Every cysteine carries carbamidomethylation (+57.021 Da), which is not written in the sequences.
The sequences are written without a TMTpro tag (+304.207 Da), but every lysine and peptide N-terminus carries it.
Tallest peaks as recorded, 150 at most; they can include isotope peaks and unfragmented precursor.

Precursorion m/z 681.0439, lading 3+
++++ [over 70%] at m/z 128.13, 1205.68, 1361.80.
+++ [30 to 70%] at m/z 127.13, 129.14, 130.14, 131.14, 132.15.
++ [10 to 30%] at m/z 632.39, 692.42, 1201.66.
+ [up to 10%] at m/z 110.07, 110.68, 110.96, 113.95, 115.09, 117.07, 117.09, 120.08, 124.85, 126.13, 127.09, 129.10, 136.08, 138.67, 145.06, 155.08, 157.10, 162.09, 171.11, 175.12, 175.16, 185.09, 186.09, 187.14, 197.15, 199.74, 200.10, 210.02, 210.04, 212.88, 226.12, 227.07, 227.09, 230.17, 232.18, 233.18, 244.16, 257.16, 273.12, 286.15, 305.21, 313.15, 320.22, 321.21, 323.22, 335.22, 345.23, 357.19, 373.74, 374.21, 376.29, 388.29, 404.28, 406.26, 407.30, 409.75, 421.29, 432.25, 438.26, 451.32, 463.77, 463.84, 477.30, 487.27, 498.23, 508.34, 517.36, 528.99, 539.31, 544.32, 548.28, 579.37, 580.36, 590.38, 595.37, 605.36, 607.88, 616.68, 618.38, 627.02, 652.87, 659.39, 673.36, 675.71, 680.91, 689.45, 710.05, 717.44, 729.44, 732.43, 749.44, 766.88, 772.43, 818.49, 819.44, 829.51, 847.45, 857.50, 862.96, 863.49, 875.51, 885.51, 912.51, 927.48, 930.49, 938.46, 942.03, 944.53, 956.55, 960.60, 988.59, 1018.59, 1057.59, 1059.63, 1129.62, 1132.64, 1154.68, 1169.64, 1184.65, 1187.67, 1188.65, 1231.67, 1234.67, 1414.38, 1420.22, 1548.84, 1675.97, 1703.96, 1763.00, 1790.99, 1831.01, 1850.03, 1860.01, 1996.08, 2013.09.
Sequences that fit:
- VLDPQSGQYGPSGK (99%)
Chemical formula: C78[13C]14H147N19[15N]4O28
Error: -1.9 ppm
Bonds covered: 12 of 13
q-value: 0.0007
Order not fixed by the main ion series: G7-Q8
Interpreted peaks:
reporter	128.13
reporter	129.14
reporter	127.13
reporter	130.14
reporter	131.14
reporter	132.15
b3	632.39
y4	692.42
y5	749.44
y3	595.37
y2	508.34
imm(Y)	136.08
b5	857.50
b1	404.28
y1	451.32
b2	517.36
tag ion	305.21
b6	944.53
b8	1129.62
y6	912.51
a1	376.29
int. QSG	273.12
b4	729.44
int. PQS	313.15
reporter	126.13
int. PQSGQ	498.23
a5	829.51

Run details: Proteolysis: trypsin. Instrument: Orbitrap Exploris 480. Fragment peaks have been charge-reduced to 1+ wherever their charge could be determined.